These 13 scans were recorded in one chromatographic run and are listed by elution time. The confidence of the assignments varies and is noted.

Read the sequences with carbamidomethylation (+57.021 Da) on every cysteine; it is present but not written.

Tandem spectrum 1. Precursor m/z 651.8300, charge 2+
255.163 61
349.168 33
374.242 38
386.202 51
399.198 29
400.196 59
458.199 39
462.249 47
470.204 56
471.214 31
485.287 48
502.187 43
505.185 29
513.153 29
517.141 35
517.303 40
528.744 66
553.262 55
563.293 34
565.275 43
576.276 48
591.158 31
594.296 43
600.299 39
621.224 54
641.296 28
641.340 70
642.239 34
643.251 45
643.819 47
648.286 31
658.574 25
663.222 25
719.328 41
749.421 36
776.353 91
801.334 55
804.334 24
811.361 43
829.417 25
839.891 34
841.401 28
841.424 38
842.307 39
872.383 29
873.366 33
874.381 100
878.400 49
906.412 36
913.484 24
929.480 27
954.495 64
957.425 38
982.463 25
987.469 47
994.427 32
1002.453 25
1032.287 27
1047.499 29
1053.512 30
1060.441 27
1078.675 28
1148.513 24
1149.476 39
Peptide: RDQIQAELDSK 85%
Chemical formula: C53H91N17O21; Cleavages seen: 4 of 10; Organism: Homo sapiens; Stretches of unproven order: R1-Q3, I4-Q5, A6-E7, D9-K11
Identified fragments: 349.17 [y3 +DSK], 462.25 [y4 +L], 400.20 [b3 +RDQ], 641.34 [b5 +IQ], 841.42 [b7 +AE], 954.50 [b8 +L], 565.28 [y10-NH3++]

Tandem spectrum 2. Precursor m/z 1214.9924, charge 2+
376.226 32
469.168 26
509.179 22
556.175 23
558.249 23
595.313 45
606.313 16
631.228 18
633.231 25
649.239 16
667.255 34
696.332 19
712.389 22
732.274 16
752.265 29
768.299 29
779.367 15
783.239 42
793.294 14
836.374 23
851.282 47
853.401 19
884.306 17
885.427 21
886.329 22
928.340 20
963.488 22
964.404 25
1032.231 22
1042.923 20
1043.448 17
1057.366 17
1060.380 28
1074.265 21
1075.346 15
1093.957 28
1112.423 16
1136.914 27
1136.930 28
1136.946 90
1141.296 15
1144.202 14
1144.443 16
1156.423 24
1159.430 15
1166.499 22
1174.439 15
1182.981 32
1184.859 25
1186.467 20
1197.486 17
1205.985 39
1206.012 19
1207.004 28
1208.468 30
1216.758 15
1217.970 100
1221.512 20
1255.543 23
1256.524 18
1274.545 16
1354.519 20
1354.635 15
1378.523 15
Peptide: EDTGTYTCM(+15.99)VSEEGGNSYGEVK 90%
Chemical formula: C98H149N25O43S2; Cleavages seen: 7 of 21; Organism: Homo sapiens; Stretches of unproven order: E1-Y6, S11-G14, G15-S17, Y18-K22
Identified fragments: 595.31 [y5], 853.40 [y8 +GNS], 1255.54 [y12], 1354.64 [y13 +V], 667.26 [b6], 768.30 [b7 +T], 928.34 [b8 +C], 1174.44 [b10 +M(+15.99)V], 779.37 [y7-NH3], 836.37 [y8-NH3], 649.24 [b6-H2O], 1057.37 [b9-H2O], 1156.42 [b10-H2O], 1205.99 [prec-H2O++]

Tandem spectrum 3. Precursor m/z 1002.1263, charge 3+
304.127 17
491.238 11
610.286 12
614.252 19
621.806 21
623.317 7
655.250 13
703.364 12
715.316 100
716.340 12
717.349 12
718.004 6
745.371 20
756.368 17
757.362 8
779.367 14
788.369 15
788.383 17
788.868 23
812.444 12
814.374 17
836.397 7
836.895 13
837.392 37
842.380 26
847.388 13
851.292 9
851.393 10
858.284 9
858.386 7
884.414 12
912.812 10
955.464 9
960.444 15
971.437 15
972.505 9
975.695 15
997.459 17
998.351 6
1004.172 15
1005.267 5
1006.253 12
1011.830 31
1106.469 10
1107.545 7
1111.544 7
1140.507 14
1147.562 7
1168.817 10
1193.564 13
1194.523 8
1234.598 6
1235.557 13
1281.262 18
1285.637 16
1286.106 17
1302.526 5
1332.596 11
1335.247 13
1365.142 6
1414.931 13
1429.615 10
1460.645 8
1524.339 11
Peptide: SSFNVSDVARPEAAGSPPEEGGCTEGTPAK 90%
Chemical formula: C124H194N36O49S; Cleavages seen: 8 of 29; Organism: Homo sapiens; Stretches of unproven order: S1-V5, S6-R10, P11-E12, G15-S16, P18-E19, E20-C23, T24-K30
Identified fragments: 703.36 [y7], 1106.47 [y11], 1332.60 [y13 +PE], 1429.62 [y14 +P], 715.32 [y14++], 858.39 [y18++], 971.44 [y20++ +PE], 1235.56 [y25++], 716.34 [b14++], 788.37 [b16++ +GS], 836.90 [b17++ +P], 304.13 [b3-H2O], 779.37 [b16-H2O++], 788.87 [b16++ isotope]

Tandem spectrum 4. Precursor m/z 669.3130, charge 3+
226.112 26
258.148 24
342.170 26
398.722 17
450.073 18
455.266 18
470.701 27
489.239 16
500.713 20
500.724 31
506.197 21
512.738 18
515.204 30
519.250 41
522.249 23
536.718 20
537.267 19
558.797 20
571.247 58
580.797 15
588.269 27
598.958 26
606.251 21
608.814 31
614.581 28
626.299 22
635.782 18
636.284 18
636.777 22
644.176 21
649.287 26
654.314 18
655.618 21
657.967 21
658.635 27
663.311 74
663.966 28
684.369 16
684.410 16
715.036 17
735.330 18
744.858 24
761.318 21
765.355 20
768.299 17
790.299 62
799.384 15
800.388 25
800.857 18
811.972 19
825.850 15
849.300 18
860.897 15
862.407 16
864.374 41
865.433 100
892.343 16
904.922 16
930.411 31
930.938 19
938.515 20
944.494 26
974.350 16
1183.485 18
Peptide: ERDEMETHLQSLQFDK 90%
Chemical formula: C84H132N24O31S; Cleavages seen: 6 of 15; Organism: Homo sapiens; Stretches of unproven order: D3-E6, T7-L9, Q10-L12, Q13-D15
Identified fragments: 537.27 [y4], 865.43 [y7 +QSL], 608.81 [y10++ +THL], 860.90 [y14++], 626.30 [y15+++ +R], 790.30 [b6], 571.25 [b9++ +THL], 735.33 [b12++ +QSL], 930.41 [b15++ +QFD], 519.25 [y4-H2O], 506.20 [b8-NH3++], 864.37 [b14-NH3++], 663.31 [prec-H2O+++]

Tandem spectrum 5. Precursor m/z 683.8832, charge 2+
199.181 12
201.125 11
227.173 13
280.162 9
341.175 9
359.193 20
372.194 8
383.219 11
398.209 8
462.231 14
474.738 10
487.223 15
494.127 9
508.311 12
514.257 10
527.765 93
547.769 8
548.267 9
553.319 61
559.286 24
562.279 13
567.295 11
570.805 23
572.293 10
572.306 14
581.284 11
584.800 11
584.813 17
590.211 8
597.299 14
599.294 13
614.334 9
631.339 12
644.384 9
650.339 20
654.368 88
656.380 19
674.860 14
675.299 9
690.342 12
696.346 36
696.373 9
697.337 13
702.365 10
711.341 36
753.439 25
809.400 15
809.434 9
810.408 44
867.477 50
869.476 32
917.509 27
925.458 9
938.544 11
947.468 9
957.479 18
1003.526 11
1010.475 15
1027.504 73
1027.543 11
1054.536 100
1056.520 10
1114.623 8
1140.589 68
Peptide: LIICNVTGIAHR 99%
Chemical formula: C59H103N19O16S; Cleavages seen: 7 of 11; Organism: Homo sapiens; Stretches of unproven order: G8-I9, A10-R12
Identified fragments: 383.22 [y3 +AHR], 553.32 [y5 +GI], 654.37 [y6 +T], 753.44 [y7 +V], 867.48 [y8 +N], 1027.50 [y9 +C], 514.26 [y9++], 1140.59 [y10 +I], 570.81 [y10++], 227.17 [b2 +LI], 614.33 [b5 +ICN], 1010.48 [y9-NH3], 562.28 [y10-NH3++], 597.30 [b5-NH3], 696.37 [b6-NH3], 199.18 [a2]
Another precursor seems to contribute: TVLPFVNTHPDK, 2+, precursor 684.37. Ions: 359.19 [y3], 711.34 [y6], 810.41 [y7], 957.48 [y8], 1054.54 [y9]

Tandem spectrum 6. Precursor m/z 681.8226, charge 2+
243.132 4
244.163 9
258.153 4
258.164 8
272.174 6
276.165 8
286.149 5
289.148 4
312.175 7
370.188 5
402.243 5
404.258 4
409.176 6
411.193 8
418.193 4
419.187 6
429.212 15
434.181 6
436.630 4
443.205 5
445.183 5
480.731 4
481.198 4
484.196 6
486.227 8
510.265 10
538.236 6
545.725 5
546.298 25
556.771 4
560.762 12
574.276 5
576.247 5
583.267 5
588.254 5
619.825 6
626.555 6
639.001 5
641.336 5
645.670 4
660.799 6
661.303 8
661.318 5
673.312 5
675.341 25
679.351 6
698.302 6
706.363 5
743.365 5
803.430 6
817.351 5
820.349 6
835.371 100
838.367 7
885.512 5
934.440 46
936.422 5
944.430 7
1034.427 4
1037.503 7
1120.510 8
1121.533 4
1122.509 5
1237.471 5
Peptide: ELWVCEGGGVTR 99%
Chemical formula: C58H91N17O19S; Cleavages seen: 6 of 11; Organism: Homo sapiens; Stretches of unproven order: E1-L2, G7-V10, T11-R12
Identified fragments: 276.17 [y2 +TR], 546.30 [y6], 675.34 [y7 +E], 835.37 [y8 +C], 418.19 [y8++], 934.44 [y9 +V], 1120.51 [y10 +W], 560.76 [y10++], 243.13 [b2 +EL], 429.21 [b3 +W], 817.35 [b6 +VCE], 258.15 [y2-H2O], 510.27 [b4-H2O], 673.31 [prec-NH3++]

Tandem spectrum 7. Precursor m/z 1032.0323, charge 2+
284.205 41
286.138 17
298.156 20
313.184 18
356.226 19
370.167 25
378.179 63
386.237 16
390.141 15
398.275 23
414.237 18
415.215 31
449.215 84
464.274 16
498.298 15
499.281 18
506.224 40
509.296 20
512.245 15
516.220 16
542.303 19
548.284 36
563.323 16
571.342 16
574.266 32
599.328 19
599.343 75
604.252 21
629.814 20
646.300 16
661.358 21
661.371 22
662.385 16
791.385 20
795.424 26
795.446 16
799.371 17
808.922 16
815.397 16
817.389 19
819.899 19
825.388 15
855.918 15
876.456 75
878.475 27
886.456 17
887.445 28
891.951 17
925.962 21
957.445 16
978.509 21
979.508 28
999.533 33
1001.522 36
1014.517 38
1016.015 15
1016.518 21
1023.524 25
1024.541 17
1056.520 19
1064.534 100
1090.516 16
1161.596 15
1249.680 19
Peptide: VIAAATQCALSTSQLVACAK 90%
Chemical formula: C86H151N25O29S2; Cleavages seen: 9 of 19; Organism: Homo sapiens; Stretches of unproven order: V1-I2, A3-C8, S11-T12, S13-Q14, C18-K20
Identified fragments: 378.18 [y3 +CAK], 449.22 [y4 +A], 548.28 [y5 +V], 661.37 [y6 +L], 876.46 [y8 +SQ], 1064.53 [y10 +ST], 925.96 [y18++], 815.40 [b8], 886.46 [b9 +A], 999.53 [b10 +L], 1023.52 [prec-NH3++], 390.14 [internal-TQC]

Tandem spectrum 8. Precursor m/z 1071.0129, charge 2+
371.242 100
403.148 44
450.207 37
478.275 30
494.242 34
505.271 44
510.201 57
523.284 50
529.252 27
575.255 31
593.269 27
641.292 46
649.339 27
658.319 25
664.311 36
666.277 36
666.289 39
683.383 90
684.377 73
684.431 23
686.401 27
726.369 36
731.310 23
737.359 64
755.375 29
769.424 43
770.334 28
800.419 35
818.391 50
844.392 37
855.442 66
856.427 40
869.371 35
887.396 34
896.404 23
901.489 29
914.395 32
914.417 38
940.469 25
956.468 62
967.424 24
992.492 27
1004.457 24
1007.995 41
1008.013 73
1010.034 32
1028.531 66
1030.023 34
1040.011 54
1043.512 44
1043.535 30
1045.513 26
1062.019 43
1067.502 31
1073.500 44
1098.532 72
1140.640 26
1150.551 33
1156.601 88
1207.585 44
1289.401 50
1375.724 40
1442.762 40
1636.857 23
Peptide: SAYALCTFALSTGDPSQPVR 90%
Chemical formula: C93H145N25O31S; Cleavages seen: 9 of 19; Organism: Homo sapiens; Stretches of unproven order: S1-L5, T7-F8, G13-D14, P15-Q17, P18-R20
Identified fragments: 371.24 [y3 +PVR], 683.38 [y6 +PSQ], 855.44 [y8 +GD], 956.47 [y9 +T], 1043.51 [y10 +S], 1156.60 [y11 +L], 818.39 [y15++], 666.29 [b6], 914.42 [b8 +TF], 1098.53 [b10 +AL], 896.40 [b8-H2O], 967.42 [b9-H2O], 1062.02 [prec-H2O++]

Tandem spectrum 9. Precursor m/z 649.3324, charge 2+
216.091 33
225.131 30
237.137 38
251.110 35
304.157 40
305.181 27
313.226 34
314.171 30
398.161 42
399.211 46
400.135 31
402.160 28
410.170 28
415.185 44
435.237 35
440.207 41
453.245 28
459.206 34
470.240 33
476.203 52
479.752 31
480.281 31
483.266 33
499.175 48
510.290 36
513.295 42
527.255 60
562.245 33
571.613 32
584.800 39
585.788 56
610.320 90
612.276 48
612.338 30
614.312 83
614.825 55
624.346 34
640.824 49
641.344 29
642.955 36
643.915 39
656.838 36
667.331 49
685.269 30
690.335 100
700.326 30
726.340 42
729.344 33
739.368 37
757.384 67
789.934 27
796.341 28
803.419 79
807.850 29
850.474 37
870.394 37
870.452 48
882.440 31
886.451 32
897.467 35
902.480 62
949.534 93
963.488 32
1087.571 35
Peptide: AELGGISELASGPP 60%
Identified fragments: 314.17 [b3 +AEL], 757.38 [b8], 870.45 [b9 +L], 610.32 [b7-H2O], 739.37 [b8-H2O], 640.82 [prec-NH3++]

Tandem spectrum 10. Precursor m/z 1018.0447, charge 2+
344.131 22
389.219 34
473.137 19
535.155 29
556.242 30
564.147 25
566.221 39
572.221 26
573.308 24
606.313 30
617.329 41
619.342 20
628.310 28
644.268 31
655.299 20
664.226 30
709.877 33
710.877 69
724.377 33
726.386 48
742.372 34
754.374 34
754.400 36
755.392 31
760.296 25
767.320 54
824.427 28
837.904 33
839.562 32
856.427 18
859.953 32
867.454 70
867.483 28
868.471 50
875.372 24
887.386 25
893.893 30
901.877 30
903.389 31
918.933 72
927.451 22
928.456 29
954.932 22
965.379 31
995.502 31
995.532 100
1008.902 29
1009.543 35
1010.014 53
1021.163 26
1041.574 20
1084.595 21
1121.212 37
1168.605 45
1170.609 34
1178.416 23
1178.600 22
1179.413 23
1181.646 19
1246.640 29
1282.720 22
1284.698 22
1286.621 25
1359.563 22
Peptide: LFGAVEHLQLANSYGLFR 90%
Chemical formula: C95H143N25O25; Cleavages seen: 7 of 17; Organism: Homo sapiens; Stretches of unproven order: L1-A4, V5-E6, N12-R18
Identified fragments: 856.43 [y7], 927.45 [y8 +A], 1168.61 [y10 +QL], 709.88 [y12++ +HL], 389.22 [b4], 617.33 [b6 +VE], 754.40 [b7 +H], 867.48 [b8 +L], 995.53 [b9 +Q], 724.38 [y6-H2O], 1009.54 [prec-NH3++]

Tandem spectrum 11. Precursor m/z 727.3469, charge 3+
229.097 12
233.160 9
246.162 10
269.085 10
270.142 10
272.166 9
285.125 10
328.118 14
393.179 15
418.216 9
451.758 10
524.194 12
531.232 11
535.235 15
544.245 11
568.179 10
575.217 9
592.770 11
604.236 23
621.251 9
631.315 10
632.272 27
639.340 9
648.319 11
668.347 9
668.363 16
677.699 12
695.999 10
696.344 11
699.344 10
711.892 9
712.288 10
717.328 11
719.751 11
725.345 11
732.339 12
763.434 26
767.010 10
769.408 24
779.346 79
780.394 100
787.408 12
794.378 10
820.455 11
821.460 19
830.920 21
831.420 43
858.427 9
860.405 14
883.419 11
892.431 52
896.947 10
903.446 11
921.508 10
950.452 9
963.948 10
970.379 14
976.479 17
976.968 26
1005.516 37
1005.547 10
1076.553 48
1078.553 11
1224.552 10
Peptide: NNSGFTPADTVAIIFCSTHK 90%
Chemical formula: C95H146N26O31S; Cleavages seen: 9 of 19; Organism: Homo sapiens; Stretches of unproven order: S3-F5, P7-A8, D9-V11, C16-K20
Identified fragments: 632.27 [y5], 779.35 [y6 +F], 892.43 [y7 +I], 1005.52 [y8 +I], 1076.55 [y9 +A], 696.34 [y12++ +DTV], 780.39 [y14++ +PA], 830.92 [y15++ +T], 976.48 [y18++ +SGF], 621.25 [b6], 604.24 [b6-NH3], 270.14 [internal-TPA]

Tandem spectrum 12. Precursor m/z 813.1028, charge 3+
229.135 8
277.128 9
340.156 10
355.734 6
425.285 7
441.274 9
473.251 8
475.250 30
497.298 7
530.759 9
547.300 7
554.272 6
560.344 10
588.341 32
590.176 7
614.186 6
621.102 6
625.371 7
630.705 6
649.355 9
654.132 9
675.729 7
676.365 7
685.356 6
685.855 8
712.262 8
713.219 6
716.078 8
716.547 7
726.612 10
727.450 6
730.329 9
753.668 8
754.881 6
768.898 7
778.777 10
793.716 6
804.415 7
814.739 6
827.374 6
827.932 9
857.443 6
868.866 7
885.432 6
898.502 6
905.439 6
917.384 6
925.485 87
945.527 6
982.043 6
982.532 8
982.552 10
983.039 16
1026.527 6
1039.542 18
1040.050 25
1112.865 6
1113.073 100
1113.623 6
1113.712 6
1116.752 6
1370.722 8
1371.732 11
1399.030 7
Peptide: LVFDIPVFHPLVDPTSGELDVK 90%
Chemical formula: C115H177N25O33; Cleavages seen: 7 of 21; Organism: Homo sapiens; Stretches of unproven order: L1-V2, P6-H9, P10-V12, P14-K22
Identified fragments: 473.25 [y9++], 530.76 [y10++ +D], 685.36 [y13++ +PLV], 925.49 [y17++], 982.04 [y18++ +I], 1039.54 [y19++ +D], 1113.07 [y20++ +F], 475.25 [b4], 588.34 [b5 +I], 229.14 [y4-NH3++], 676.37 [y13-H2O++], 560.34 [a5], 685.86 [y13++ isotope], 982.55 [y18++ isotope], 1040.05 [y19++ isotope]

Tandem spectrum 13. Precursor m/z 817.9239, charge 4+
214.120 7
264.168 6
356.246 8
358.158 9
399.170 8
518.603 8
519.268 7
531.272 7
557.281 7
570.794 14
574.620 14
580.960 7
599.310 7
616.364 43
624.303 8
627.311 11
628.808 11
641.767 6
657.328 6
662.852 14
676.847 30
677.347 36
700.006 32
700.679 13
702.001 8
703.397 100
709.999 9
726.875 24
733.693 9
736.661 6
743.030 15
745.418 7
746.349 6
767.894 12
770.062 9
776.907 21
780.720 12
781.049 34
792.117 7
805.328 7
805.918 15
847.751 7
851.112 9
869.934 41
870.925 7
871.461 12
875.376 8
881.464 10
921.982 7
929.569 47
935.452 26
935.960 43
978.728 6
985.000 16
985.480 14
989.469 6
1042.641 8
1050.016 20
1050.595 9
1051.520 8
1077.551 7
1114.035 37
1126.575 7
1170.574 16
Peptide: RFPQHTIMAGNVVTGEMVEELILSGADIIK 90%
Chemical formula: C144H238N38O44S2; Cleavages seen: 11 of 29; Organism: Homo sapiens; Stretches of unproven order: R1-N11, V13-T14, G15-E16, G25-K30
Identified fragments: 616.36 [y6], 703.40 [y7 +S], 929.57 [y9 +IL], 1042.64 [y10 +L], 627.31 [b11++], 676.85 [b12++ +V], 776.91 [b14++ +VT], 869.93 [b16++ +GE], 935.45 [b17++ +M], 985.00 [b18++ +V], 700.01 [b19+++ +E], 1114.04 [b20++ +E], 743.03 [b20+++], 1170.57 [b21++ +L], 780.72 [b21+++], 767.89 [b14-H2O++], 214.12 [internal-NV], 358.16 [internal-VEE], 677.35 [b12++ isotope], 781.05 [b21+++ isotope], 935.96 [b17++ isotope]

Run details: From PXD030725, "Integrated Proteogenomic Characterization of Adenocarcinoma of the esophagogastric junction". This sample is of Homo sapiens origin. Proteins were proteolysed with trypsin. The instrument in this experiment was autoflex.